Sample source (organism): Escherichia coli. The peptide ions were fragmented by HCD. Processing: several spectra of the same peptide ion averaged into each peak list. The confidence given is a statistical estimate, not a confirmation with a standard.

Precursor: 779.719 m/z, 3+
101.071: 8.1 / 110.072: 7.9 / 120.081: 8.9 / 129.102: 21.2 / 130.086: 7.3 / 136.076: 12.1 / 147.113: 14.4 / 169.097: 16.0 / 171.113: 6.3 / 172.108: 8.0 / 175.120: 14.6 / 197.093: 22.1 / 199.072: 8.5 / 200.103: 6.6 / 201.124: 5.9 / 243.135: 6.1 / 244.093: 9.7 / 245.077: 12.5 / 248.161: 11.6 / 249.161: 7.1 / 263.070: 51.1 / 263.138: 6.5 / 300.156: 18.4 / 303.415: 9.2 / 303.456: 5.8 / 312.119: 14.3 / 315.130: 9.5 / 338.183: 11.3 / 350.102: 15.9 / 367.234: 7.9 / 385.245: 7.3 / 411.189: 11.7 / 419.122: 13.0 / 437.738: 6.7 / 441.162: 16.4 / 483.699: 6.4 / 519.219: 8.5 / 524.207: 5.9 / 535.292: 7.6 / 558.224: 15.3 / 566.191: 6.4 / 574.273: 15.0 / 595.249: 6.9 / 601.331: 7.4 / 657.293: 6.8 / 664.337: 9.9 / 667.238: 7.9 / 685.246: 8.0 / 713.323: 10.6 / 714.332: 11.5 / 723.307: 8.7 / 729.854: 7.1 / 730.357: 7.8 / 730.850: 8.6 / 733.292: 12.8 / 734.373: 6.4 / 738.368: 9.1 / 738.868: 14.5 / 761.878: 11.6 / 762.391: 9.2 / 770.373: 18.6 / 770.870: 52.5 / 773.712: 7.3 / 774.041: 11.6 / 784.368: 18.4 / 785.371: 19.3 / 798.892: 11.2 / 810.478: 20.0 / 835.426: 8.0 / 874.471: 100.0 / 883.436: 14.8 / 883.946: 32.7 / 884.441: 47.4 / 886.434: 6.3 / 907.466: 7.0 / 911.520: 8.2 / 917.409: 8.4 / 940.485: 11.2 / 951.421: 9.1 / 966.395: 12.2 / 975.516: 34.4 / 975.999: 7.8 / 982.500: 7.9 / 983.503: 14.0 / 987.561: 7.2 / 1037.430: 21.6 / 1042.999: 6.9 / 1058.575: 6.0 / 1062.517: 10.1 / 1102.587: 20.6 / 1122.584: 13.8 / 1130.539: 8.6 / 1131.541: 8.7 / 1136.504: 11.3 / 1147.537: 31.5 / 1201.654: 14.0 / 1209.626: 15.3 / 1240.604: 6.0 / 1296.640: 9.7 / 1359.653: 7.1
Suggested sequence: (+42.01)-SEQHAQGADAVVDLNNELKTR
Estimated probability: 99%
PTMs: acetylation on the N-terminus | Calculated monoisotopic mass: 2336.1357 Da | Protein match: Lysine--tRNA ligase (lysS, P0A8N3) | Protein positions: 2-22 | Organism: Escherichia coli
Matched peaks:
y1	175.120
y7	874.471
y7^2	437.738
y8	987.561
y9	1102.587
y10	1201.654
y10^2	601.331
y17^2	907.466
y18^2	975.999
b4	524.207
b5	595.249
b6	723.307
b9	966.395
b9^2	483.699
b10	1037.430
b10^2	519.219
b11	1136.504
precursor-18^3	773.712
precursor-17^3	774.041
int(GAD)	244.093
int(GADA)	315.130
imm Q	101.071
imm H	110.072